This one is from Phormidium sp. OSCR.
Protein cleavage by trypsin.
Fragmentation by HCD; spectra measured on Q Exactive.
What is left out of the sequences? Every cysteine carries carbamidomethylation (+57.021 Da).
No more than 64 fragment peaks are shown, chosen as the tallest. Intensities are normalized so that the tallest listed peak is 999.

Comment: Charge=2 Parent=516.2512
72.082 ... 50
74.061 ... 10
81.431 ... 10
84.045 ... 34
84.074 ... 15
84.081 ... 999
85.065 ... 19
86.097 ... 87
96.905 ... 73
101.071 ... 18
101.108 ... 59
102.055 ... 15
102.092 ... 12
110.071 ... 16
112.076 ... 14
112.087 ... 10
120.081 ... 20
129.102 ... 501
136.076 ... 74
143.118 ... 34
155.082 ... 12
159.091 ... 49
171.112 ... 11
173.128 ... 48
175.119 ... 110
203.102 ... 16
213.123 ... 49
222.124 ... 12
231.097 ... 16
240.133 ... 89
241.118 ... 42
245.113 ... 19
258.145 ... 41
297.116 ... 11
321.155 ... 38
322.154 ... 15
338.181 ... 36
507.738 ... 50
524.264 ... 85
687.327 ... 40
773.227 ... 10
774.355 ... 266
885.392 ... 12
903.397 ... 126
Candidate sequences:
* KESYWYR (0.99)
Modified residues: none | Matched intensity: 66% | Precursor neutral mass: 1030.488 Da
Marked peaks: immonium E-H2O (84.045), immonium K-NH3 (84.081), a1+ (101.108), immonium E (102.055), immonium R-NH3 (112.087), immonium Y (136.076), immonium W (159.091), y1+ (175.119), b2-H2O+ (240.133), b2-NH3+ (241.118), b2+ (258.145), y2-NH3+ (321.155), y2+ (338.181), parent-NH3++ (507.738), y3+ (524.264), y4+ (687.327), y5+ (774.355), y6-H2O+ (885.392), y6+ (903.397)